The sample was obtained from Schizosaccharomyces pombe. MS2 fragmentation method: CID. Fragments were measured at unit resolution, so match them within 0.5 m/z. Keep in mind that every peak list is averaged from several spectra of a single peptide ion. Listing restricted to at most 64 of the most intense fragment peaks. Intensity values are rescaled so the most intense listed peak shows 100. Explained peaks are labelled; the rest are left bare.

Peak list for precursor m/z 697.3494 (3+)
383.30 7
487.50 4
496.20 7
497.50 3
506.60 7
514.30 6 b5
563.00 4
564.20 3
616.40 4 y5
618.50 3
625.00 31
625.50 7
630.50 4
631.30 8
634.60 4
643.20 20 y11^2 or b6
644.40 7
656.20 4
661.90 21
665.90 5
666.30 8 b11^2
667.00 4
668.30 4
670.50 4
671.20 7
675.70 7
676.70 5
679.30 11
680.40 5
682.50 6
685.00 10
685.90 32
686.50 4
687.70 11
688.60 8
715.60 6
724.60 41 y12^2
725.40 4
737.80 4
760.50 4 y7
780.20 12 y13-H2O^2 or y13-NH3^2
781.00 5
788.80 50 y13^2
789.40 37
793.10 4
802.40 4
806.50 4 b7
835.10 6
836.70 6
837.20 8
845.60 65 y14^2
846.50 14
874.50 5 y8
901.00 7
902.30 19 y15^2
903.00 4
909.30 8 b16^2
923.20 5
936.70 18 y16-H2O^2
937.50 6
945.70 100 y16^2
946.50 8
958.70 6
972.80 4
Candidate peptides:
1. SLSLLEYC[Carbamidomethyl]LHNGSENVVR	confident
Formula: C89H144N26O30S | Matched intensity: 49% | Backbone bonds with an ion: 10 of 17 | Protein: Epsin-1 (ent1, O74423) | Protein's organism: Schizosaccharomyces pombe | Order taken from the database: S1-L2, C8-H10, G12-S13, E14-V16, V17-R18